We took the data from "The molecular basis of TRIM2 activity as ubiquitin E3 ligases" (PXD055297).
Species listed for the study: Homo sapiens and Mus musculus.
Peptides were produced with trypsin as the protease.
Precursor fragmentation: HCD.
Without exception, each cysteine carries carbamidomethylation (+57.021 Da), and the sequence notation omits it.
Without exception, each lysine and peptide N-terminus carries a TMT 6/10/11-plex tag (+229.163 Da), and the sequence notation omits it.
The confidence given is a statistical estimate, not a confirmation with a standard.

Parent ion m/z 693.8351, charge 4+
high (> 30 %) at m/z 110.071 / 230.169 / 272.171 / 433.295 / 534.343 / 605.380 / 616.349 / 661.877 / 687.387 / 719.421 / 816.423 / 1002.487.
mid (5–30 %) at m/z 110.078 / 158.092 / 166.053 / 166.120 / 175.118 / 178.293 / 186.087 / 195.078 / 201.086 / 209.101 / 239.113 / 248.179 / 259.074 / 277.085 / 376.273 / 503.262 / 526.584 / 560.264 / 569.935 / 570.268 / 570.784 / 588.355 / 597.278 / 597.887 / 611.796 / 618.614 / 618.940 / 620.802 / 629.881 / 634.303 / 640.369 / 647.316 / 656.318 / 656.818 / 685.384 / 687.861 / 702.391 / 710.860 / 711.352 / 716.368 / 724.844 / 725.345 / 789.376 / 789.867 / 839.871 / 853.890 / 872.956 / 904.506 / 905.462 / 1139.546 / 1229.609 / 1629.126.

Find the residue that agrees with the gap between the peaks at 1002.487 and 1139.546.
Peak-to-peak difference 137.059; matches histidine (H), residue mass 137.059.

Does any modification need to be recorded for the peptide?
Yes, this peptide has oxidation on M15.

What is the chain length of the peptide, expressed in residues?
It has 22 residues.

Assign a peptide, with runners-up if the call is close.
EGSLAEADHTAHEEM[+15.9949]EANATGK
Estimated probability: 0.99
Competing matches: none found

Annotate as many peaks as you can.
110.071  imm. H
158.092  AN-CO internal
186.087  AN internal
201.086  AE internal
209.101  AH internal
230.169  whole tag
239.113  HT internal
259.074  EM[+15.9949]-H2O internal
277.085  EM[+15.9949] internal
376.273  y1
433.295  y2
503.262  b3
526.584  b13(3+)
534.343  y3
588.355  y4-NH3
605.380  y4
611.796  b10-H2O(2+)
616.349  b4
618.614  b15(3+)
620.802  b10(2+)
647.316  b11-H2O(2+)
656.318  b11(2+)
656.818  b11(2+) isotope
687.387  b5
702.391  y5-NH3
719.421  y5
724.844  b12(2+)
725.345  b12(2+) isotope
789.376  b13(2+)
816.423  b6
853.890  b14(2+)
1002.487  b8
1139.546  b9

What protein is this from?
SAFB-like transcription modulator (Sltm, Q8CH25, Mus musculus), residues 215 to 236.

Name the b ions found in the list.
b3, b4, b5, b6, b8, b9, b10, b11, b12, b13, b14 and b15.

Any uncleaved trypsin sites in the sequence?
Missed sites: 0.